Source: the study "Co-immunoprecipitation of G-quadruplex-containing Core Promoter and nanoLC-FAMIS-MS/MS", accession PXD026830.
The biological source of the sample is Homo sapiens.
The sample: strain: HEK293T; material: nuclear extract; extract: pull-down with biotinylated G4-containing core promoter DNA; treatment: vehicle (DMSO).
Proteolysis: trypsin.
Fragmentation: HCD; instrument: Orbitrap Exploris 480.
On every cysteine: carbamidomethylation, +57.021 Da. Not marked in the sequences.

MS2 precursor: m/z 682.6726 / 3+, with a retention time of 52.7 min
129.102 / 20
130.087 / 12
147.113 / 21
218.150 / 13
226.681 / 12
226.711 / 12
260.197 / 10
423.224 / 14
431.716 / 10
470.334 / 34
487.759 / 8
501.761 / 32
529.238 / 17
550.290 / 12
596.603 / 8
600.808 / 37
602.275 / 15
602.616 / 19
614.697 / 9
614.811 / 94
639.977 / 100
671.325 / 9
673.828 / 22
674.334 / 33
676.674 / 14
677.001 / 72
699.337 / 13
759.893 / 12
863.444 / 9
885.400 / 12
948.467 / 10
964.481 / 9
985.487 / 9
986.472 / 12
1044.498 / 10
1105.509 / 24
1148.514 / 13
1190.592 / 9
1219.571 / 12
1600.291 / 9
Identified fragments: 147.113 y1, 260.197 y2, 1044.498 y9, 600.808 y10^2, 674.334 y11^2, 529.238 b4, 699.337 b6, 501.761 b8^2, 550.290 b9^2, 129.102 y1-18, 130.087 y1-17, 985.487 b8-17, 885.400 b15-17^2, 676.674 precursor-18^3, 677.001 precursor-17^3
Potential peptides:
#1 NREELGFRPEYSASQLK with a sodium ion in place of a proton (+21.982 Da) (unlocalised) - possible
Observed mass: 2044.996 Da